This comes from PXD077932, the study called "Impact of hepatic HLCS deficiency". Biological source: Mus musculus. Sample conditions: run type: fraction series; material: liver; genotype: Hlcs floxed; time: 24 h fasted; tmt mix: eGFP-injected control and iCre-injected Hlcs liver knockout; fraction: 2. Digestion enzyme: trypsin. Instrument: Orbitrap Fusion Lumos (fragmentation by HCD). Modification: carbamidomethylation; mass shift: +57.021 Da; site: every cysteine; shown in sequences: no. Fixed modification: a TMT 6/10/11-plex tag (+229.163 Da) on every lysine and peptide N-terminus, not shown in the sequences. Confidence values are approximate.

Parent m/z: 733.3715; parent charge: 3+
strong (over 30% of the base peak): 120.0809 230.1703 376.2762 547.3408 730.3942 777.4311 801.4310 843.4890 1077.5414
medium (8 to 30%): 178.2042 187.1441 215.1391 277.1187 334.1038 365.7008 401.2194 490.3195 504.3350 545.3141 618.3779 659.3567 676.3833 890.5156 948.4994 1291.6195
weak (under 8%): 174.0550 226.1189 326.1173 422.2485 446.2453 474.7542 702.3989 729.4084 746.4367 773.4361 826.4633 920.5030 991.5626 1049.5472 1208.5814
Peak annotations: none made
Possible identities: unidentified